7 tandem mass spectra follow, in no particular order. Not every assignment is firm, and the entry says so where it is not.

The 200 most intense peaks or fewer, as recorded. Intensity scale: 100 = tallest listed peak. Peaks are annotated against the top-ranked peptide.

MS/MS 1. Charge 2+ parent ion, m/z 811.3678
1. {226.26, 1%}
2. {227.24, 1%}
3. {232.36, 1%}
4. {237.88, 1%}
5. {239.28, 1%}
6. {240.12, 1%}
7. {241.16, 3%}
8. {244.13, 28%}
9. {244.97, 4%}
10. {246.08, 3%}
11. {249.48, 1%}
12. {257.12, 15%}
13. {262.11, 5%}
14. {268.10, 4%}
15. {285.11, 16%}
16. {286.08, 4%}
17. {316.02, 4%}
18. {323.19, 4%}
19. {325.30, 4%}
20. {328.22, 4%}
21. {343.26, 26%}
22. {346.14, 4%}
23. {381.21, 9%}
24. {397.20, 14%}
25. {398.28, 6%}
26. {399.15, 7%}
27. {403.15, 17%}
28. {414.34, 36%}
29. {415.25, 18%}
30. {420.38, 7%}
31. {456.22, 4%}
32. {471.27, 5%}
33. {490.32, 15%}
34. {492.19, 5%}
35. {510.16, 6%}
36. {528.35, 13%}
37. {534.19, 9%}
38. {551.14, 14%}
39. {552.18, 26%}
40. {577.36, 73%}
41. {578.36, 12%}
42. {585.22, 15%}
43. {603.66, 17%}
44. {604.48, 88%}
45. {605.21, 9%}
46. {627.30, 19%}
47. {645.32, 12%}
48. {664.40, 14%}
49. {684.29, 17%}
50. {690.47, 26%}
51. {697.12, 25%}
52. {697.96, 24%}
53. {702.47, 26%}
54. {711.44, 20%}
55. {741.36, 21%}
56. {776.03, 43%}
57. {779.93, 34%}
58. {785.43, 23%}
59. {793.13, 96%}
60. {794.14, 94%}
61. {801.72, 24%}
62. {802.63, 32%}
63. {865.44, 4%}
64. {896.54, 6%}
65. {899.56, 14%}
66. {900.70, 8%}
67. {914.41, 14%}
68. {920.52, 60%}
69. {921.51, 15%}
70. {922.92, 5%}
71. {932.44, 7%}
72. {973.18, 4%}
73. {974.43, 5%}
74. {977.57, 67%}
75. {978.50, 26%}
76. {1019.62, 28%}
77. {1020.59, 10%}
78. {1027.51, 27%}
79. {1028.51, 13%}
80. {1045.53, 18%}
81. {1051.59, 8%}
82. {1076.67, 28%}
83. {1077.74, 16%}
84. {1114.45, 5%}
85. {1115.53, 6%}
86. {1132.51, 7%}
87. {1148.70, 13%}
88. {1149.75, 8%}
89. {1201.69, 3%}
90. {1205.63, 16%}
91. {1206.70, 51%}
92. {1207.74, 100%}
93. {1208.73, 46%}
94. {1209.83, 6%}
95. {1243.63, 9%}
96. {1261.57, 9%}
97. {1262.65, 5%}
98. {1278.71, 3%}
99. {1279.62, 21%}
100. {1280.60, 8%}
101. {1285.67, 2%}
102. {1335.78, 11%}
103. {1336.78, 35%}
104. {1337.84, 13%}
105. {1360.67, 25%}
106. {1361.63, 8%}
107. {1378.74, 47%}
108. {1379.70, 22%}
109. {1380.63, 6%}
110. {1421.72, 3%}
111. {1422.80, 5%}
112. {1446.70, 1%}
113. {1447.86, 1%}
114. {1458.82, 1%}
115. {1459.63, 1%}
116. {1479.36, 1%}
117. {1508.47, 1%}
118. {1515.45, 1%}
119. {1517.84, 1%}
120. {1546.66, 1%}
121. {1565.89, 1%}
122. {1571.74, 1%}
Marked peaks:
m/z 244.13: y2
m/z 343.26: y3
m/z 490.32: y4
m/z 577.36: y5
m/z 690.47: y6
m/z 920.52: y8
m/z 1019.62: y9
m/z 1205.63: y10
m/z 603.66: y10 2+
m/z 1421.72: y12
m/z 711.44: y12 2+
m/z 702.47: b6
m/z 932.44: b8
m/z 1045.53: b9
m/z 1132.51: b10
m/z 1279.62: b11
m/z 1378.74: b12
m/z 226.26: y2-H2O
m/z 325.30: y3-H2O
m/z 399.15: b4-H2O
m/z 585.22: b5-H2O
m/z 684.29: b6-H2O
m/z 914.41: b8-H2O
m/z 1027.51: b9-H2O
m/z 1114.45: b10-H2O
m/z 1115.53: b10-NH3
m/z 1261.57: b11-H2O
m/z 1360.67: b12-H2O
m/z 802.63: p-H2O 2+
m/z 578.36: y5 M+1
m/z 921.51: y8 M+1
m/z 1020.59: y9 M+1
m/z 1028.51: b9-H2O M+1
m/z 1262.65: b11-H2O M+1
m/z 1280.60: b11 M+1
m/z 1361.63: b12-H2O M+1
m/z 1379.70: b12 M+1
Putative peptide: EASEE(+57.02)VDDLSM(+15.99)VPK
Confidence: 0.35
Competing matches: EASE(+57.02)EVDDLSM(+15.99)VPK, 0.20; EASEEVD(+57.02)DLSM(+15.99)VPK, 0.05; EASEEVDD(+57.02)LSM(+15.99)VPK, 0.05

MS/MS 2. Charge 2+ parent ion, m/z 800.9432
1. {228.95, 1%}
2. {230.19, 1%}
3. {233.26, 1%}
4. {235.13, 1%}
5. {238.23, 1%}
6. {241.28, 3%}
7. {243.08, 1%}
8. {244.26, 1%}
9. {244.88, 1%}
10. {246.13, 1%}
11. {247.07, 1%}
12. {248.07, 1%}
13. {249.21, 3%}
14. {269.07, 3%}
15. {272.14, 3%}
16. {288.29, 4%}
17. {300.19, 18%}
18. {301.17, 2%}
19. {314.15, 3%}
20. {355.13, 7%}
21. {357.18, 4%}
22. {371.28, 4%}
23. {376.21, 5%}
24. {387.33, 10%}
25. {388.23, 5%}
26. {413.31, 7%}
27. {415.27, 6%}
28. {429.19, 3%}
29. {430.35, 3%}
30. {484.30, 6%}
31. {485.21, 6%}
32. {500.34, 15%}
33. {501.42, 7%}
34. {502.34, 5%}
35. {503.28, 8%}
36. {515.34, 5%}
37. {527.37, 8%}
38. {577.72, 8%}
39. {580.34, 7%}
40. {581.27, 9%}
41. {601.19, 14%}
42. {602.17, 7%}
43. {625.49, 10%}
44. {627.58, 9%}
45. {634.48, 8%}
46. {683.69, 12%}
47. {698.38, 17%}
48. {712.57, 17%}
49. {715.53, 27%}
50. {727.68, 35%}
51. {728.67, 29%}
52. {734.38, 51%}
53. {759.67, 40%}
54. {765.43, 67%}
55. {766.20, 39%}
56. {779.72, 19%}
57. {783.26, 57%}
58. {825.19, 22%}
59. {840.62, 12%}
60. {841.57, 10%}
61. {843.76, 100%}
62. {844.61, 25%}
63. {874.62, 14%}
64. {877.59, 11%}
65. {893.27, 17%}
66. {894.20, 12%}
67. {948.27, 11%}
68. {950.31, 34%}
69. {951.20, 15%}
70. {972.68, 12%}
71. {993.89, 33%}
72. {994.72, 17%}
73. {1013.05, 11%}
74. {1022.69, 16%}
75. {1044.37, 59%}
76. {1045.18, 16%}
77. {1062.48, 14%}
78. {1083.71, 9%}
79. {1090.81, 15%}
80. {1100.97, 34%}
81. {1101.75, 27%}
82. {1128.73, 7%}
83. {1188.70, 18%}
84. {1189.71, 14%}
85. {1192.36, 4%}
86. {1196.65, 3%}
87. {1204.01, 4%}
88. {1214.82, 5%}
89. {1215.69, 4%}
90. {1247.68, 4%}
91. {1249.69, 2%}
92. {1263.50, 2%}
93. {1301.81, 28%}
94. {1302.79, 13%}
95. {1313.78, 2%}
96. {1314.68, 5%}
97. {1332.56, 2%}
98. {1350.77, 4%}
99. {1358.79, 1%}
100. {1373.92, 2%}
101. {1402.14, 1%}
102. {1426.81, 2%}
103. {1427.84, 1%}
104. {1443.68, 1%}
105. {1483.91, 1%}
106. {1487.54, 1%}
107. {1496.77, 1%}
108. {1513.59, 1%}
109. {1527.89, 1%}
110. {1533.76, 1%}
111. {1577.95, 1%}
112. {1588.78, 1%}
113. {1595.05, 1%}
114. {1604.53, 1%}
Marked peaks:
m/z 288.29: y2
m/z 387.33: y3
m/z 843.76: y7
m/z 972.68: y8
m/z 1188.70: y10
m/z 1301.81: y11
m/z 300.19: b2
m/z 413.31: b3
m/z 1214.82: b10
m/z 1313.78: b11
m/z 1196.65: b10-H2O
m/z 272.14: a2
m/z 500.34: b4 or y4
m/z 1083.71: b9-H2O or y9-H2O
m/z 844.61: y7 M+1
m/z 1189.71: y10 M+1
m/z 1215.69: b10 M+1
m/z 1302.79: y11 M+1
Putative peptide: IE(+57.02)LSEEETLLVIR
Confidence: 0.65
Competing matches: (+57.02)-IELSEEETLLVIR, 0.05

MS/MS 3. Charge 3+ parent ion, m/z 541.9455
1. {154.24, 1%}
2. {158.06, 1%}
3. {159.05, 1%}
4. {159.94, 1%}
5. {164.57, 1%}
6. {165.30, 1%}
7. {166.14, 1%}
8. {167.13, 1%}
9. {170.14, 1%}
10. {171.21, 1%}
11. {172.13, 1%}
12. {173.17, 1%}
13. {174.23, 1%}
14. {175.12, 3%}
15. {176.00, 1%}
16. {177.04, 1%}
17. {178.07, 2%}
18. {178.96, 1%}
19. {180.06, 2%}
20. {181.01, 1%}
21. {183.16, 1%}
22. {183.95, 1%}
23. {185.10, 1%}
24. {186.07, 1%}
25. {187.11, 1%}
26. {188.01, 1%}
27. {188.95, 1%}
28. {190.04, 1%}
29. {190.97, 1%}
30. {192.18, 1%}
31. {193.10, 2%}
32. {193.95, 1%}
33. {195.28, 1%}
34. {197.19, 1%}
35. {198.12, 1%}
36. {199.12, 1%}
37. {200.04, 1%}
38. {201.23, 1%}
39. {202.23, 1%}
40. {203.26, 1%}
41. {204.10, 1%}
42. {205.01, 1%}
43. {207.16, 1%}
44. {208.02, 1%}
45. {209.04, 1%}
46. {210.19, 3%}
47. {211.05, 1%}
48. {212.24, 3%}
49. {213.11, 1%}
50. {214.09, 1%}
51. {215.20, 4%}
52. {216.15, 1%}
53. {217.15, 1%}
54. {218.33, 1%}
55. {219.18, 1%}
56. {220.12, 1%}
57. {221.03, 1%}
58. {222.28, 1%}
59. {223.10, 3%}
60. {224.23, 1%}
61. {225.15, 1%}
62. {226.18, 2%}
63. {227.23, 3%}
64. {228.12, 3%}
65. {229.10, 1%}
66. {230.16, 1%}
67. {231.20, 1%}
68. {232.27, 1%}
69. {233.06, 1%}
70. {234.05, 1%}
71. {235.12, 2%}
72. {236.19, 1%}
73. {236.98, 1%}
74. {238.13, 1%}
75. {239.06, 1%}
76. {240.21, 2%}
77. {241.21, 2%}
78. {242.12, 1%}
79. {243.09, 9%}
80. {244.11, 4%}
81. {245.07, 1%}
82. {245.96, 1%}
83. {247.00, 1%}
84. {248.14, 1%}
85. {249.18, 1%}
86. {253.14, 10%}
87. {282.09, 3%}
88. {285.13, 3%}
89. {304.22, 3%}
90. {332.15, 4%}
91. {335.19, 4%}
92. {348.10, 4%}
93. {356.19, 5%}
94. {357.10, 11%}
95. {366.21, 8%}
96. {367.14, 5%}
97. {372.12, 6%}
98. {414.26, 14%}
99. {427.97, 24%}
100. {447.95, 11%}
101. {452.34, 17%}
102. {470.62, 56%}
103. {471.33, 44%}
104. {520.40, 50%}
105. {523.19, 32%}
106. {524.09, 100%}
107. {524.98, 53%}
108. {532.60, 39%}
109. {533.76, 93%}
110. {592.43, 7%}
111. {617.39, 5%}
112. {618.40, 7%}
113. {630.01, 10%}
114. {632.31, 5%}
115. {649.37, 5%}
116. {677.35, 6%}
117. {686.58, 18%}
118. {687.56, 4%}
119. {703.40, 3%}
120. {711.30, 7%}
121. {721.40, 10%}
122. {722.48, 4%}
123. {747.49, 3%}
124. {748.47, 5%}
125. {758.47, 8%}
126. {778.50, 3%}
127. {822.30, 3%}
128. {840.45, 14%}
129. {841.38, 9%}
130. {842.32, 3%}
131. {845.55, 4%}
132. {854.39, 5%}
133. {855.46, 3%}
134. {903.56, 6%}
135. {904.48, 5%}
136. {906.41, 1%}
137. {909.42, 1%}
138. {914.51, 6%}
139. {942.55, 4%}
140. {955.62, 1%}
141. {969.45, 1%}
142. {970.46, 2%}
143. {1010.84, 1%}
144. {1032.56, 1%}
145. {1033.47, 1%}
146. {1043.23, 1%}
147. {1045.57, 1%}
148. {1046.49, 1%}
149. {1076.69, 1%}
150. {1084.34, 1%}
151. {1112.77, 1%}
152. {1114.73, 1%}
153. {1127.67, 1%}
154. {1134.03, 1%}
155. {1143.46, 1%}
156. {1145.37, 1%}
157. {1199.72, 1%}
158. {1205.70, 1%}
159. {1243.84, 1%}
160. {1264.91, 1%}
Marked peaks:
m/z 677.35: y5
m/z 903.56: y7
m/z 452.34: y7 2+
m/z 630.01: y10 2+
m/z 686.58: y11 2+
m/z 253.14: b2
m/z 366.21: b3
m/z 240.21: b4 2+
m/z 592.43: b5
m/z 721.40: b6
m/z 414.26: y10-H2O 3+
m/z 348.10: b3-H2O
m/z 703.40: b6-H2O
m/z 722.48: b6 M+1
Putative peptide: DHLIIEPEE(+57.02)EKSK
Confidence: 0.15
Competing matches: DHLIIEPEEE(+57.02)KSK, 0.15; DHLIIEPEEEK(+57.02)SK, 0.10

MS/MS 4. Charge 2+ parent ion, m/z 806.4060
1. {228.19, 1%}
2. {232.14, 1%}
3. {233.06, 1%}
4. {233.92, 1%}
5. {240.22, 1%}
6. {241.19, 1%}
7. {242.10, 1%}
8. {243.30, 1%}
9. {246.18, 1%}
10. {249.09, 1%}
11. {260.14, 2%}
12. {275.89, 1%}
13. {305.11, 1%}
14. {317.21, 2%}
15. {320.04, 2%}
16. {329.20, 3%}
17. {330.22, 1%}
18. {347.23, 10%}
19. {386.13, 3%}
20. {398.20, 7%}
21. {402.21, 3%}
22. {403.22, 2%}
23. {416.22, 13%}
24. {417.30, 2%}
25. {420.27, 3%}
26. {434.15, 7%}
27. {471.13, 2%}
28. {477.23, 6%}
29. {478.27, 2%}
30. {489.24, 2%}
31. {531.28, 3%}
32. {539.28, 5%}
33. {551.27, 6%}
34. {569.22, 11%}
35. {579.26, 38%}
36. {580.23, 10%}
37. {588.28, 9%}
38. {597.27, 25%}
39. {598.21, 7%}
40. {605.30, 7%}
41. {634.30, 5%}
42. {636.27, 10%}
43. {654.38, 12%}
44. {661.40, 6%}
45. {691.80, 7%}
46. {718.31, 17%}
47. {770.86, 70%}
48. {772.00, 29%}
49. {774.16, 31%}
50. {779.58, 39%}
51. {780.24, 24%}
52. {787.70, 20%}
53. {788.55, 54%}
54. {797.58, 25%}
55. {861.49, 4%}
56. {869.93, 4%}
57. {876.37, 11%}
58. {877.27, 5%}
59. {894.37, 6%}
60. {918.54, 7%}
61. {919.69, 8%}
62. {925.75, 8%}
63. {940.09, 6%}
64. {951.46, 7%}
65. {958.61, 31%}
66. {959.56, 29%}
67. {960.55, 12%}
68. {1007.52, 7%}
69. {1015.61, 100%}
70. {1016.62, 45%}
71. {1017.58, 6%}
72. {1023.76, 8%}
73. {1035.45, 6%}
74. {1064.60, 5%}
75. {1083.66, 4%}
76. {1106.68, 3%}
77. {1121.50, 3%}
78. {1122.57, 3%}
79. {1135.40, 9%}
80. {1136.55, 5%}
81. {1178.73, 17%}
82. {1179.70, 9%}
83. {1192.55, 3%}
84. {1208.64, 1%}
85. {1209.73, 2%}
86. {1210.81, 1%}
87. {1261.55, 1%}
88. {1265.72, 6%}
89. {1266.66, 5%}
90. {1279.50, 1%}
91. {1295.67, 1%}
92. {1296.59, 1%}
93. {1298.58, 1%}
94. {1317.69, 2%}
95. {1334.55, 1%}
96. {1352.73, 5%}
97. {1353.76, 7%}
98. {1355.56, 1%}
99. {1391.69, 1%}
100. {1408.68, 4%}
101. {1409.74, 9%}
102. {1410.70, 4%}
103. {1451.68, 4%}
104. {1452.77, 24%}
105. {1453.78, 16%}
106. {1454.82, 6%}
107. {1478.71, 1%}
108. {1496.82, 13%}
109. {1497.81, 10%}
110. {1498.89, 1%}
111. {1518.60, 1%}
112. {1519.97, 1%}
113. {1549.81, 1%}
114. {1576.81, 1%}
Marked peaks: no ion series assigned
Putative peptide: no confident match

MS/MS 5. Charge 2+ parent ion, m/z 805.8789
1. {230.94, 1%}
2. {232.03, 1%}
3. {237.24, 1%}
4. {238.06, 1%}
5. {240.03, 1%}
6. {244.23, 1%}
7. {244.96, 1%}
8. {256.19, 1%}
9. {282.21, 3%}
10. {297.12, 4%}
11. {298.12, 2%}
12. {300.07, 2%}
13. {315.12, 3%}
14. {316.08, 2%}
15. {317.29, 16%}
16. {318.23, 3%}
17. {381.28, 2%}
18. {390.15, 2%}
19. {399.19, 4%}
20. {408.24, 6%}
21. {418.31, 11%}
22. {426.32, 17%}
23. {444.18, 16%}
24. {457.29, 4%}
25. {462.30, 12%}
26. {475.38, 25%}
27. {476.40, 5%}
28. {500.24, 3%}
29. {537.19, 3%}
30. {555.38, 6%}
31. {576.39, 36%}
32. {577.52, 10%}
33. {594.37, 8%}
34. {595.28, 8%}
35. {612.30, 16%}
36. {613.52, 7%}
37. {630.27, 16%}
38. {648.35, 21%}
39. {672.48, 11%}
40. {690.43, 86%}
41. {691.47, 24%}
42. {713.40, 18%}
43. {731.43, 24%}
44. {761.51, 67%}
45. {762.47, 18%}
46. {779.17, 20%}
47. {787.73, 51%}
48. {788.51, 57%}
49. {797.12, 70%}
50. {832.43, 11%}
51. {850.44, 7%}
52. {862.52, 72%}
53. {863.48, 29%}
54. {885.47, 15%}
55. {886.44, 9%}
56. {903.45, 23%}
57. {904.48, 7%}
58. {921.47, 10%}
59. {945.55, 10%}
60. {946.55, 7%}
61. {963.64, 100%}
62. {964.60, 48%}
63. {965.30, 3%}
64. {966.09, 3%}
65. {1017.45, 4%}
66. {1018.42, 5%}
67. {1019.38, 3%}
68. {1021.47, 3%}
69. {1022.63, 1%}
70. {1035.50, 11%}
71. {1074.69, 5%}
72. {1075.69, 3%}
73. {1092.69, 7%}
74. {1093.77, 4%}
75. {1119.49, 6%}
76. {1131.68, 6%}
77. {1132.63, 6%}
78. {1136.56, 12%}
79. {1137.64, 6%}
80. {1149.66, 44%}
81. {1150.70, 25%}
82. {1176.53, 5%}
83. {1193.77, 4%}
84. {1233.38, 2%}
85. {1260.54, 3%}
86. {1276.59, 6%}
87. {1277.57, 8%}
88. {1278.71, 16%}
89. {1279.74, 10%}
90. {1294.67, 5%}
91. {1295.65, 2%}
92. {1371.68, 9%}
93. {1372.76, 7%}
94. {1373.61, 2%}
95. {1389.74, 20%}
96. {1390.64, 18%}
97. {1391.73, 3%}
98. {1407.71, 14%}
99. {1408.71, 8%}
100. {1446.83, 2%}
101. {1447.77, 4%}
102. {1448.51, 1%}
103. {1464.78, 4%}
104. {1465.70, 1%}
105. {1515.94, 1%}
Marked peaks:
m/z 317.29: y3
m/z 418.31: y4
m/z 475.38: y5
m/z 576.39: y6
m/z 690.43: y7
m/z 761.51: y8
m/z 381.28: y8 2+
m/z 862.52: y9
m/z 963.64: y10
m/z 1149.66: y11
m/z 1278.71: y12
m/z 462.30: b5
m/z 648.35: b6
m/z 850.44: b8
m/z 921.47: b9
m/z 1035.50: b10
m/z 1136.56: b11
m/z 1294.67: b13
m/z 1407.71: b14
m/z 1464.78: b15
m/z 457.29: y5-H2O
m/z 672.48: y7-H2O
m/z 945.55: y10-H2O
m/z 1131.68: y11-H2O
m/z 315.12: b4-H2O
m/z 444.18: b5-H2O
m/z 630.27: b6-H2O
m/z 731.43: b7-H2O
m/z 832.43: b8-H2O
m/z 903.45: b9-H2O
m/z 1017.45: b10-H2O
m/z 1018.42: b10-NH3
m/z 1119.49: b11-NH3
m/z 1176.53: b12-NH3
m/z 1276.59: b13-H2O
m/z 1277.57: b13-NH3
m/z 1389.74: b14-H2O
m/z 1447.77: b15-NH3
m/z 797.12: p-H2O 2+
m/z 476.40: y5 M+1
m/z 577.52: y6 M+1
m/z 691.47: y7 M+1
m/z 863.48: y9 M+1
m/z 904.48: b9-H2O M+1
m/z 964.60: y10 M+1
m/z 1019.38: b10-NH3 M+1
m/z 1137.64: b11 M+1
m/z 1150.70: y11 M+1
m/z 1279.74: y12 M+1
m/z 1295.65: b13 M+1
m/z 1408.71: b14 M+1
m/z 1465.70: b15 M+1
Putative peptide: SGSTEE(+57.02)TTANTGTIGK
Confidence: 0.90
Protein: Transcription initiation factor TFIID subunit 14 (TAF14, P35189)
Order taken from the database: S1-T4

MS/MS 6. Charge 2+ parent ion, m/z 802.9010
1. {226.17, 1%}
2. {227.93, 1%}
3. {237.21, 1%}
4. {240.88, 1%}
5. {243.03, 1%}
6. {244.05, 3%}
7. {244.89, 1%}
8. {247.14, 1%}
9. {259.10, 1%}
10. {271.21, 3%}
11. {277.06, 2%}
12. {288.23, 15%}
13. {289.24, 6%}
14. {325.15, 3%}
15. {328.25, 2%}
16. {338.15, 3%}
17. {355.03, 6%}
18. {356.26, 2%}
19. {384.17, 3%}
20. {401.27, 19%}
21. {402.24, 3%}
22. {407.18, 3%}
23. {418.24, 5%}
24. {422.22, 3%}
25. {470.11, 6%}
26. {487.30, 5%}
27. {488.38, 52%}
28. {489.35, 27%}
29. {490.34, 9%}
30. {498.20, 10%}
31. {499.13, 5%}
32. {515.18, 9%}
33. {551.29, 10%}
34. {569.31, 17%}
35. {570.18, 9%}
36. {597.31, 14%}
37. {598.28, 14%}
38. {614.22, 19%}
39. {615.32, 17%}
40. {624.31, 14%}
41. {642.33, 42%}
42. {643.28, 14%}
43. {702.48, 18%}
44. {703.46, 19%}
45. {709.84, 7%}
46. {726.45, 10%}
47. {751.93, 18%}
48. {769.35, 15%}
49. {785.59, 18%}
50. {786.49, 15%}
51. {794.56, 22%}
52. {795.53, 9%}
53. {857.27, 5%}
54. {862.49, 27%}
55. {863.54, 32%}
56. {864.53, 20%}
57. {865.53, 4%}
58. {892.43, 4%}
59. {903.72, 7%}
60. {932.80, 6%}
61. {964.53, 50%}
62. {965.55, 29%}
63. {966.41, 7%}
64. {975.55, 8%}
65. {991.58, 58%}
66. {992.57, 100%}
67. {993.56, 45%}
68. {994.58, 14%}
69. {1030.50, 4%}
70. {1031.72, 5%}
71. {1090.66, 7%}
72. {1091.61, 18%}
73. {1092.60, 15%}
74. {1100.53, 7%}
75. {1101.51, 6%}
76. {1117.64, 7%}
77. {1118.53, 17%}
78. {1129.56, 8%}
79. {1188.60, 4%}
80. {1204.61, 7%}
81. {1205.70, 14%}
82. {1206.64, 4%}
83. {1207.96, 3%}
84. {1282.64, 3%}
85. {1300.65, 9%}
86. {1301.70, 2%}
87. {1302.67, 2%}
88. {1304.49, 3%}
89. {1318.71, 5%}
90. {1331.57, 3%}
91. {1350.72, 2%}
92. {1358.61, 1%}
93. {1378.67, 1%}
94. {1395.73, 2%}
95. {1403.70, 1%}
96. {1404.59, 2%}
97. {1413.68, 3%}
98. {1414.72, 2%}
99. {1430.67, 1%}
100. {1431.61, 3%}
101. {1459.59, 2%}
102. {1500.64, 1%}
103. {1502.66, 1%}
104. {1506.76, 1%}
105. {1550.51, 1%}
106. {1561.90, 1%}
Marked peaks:
m/z 288.23: y2
m/z 488.38: y4
m/z 702.48: y6
m/z 862.49: y7
m/z 991.58: y8
m/z 1090.66: y9
m/z 515.18: b5
m/z 614.22: b6
m/z 1117.64: b10
m/z 1430.67: b13
m/z 271.21: y2-NH3
m/z 498.20: b5-NH3
m/z 597.31: b6-NH3
m/z 1100.53: b10-NH3
m/z 1300.65: b12-NH3
m/z 1413.68: b13-NH3
m/z 401.27: y3 or b4
m/z 1101.51: b10-NH3 M+1
m/z 1301.70: b12-NH3 M+1
m/z 1414.72: b13-NH3 M+1
Putative peptide: (+27.99)-VGSENVEC(+57.02)TISILR
Confidence: 0.25
Competing matches: VGS(+27.99)ENVEC(+57.02)TISILR, 0.20

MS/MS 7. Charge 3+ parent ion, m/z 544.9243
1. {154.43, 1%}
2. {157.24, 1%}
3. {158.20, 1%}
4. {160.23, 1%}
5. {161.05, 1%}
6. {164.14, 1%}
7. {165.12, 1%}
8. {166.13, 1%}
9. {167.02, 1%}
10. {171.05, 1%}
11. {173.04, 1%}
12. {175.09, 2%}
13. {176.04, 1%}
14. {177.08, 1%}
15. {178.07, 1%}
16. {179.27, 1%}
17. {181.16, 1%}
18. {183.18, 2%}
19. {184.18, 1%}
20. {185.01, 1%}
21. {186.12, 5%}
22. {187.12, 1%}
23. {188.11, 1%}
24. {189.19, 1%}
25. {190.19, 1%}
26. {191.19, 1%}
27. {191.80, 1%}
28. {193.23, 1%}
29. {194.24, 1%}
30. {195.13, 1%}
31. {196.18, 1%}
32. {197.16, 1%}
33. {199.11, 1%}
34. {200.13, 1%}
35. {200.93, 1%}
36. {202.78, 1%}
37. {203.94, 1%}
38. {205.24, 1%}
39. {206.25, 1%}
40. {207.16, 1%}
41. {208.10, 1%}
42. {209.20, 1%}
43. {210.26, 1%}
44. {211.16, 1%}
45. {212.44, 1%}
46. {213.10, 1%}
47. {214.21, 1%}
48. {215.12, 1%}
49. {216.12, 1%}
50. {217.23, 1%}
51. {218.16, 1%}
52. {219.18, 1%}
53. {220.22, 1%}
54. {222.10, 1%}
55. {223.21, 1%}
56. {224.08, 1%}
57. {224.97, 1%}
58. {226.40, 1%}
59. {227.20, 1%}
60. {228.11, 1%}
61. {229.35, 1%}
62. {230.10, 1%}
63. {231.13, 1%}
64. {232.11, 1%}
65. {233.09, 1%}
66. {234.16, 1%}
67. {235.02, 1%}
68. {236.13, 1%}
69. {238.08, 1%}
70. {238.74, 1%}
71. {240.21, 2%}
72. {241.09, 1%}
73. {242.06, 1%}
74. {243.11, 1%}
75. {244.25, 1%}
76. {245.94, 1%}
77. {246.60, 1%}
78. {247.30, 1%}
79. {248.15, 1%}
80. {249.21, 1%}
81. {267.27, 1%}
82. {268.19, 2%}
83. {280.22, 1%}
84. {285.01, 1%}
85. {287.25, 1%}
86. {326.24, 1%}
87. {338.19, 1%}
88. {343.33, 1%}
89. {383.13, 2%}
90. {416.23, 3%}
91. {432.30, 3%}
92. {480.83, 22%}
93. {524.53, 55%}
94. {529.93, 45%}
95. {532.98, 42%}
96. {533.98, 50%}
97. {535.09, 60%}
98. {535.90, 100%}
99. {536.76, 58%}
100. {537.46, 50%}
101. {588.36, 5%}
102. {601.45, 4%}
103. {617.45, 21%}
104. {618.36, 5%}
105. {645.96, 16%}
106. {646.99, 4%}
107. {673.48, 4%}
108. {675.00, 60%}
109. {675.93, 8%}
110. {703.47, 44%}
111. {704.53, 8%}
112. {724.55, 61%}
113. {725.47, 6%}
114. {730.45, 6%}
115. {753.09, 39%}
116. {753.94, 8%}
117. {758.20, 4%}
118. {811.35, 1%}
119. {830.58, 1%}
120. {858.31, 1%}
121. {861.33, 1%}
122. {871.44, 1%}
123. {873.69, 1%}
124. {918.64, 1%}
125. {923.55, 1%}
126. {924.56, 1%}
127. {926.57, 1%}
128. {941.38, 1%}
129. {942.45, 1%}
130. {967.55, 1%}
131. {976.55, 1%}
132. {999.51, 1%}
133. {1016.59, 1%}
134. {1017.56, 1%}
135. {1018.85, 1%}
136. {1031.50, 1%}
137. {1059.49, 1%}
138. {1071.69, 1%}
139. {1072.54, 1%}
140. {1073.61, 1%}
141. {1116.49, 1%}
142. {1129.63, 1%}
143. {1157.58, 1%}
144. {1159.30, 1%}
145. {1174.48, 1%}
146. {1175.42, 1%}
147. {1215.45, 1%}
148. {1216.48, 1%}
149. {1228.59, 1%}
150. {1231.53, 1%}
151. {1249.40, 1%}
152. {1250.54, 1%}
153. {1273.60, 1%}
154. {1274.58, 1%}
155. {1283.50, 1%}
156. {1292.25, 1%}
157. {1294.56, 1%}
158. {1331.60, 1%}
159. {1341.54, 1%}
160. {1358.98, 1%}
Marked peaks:
m/z 432.30: y3
m/z 675.00: y5
m/z 416.23: y6 2+
m/z 480.83: y7 2+
m/z 645.96: y10 2+
m/z 703.47: y11 2+
m/z 753.09: y12 2+
m/z 673.48: b6
m/z 601.45: b10 2+
m/z 675.93: y5 M+1
Putative peptide: KVDSGE(+57.02)ERNEQER
Confidence: 0.35
Competing matches: KVD(+57.02)SGEERNEQER, 0.20; (+57.02)-KVDSGEERNEQER, 0.10

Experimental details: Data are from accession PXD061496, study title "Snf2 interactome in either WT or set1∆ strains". The sample is from Saccharomyces cerevisiae. Protein digestion was performed with trypsin. Instrument for these spectra: Orbitrap Fusion. Fragment tolerance: 0.5 m/z.